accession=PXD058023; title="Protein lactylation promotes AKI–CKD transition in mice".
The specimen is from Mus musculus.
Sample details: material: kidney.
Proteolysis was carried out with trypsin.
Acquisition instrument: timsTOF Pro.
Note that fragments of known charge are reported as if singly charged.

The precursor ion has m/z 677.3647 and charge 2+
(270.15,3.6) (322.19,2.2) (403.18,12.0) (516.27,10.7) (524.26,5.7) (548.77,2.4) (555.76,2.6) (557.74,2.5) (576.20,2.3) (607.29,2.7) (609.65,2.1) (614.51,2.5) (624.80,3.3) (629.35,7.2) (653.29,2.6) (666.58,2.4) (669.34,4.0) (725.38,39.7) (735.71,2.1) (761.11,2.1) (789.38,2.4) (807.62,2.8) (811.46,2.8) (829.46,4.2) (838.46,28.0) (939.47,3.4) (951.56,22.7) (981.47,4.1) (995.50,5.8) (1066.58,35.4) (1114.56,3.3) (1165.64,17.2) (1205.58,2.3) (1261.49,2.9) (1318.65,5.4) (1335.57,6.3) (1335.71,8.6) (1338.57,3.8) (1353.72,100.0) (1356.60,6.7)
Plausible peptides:
* TSVDIIK[Lactyl]TGGYK (prob. 90%)
Chemical formula: C60H100N14O21
Monoisotopic mass: 1352.7187 Da
Precursor error: -2.9 ppm
Explained intensity: 74%
Bonds covered: 6 of 11
Neutral mass: 1352.715 Da
Matched peaks: b3-18 = 270.15 | b4 = 403.18 | b5 = 516.27 | b6 = 629.35 | y6 = 725.38 | b7-18 = 811.46 | b7 = 829.46 | y7 = 838.46 | y8 = 951.56 | y9 = 1066.58 | y10 = 1165.64 | precursor = 1353.72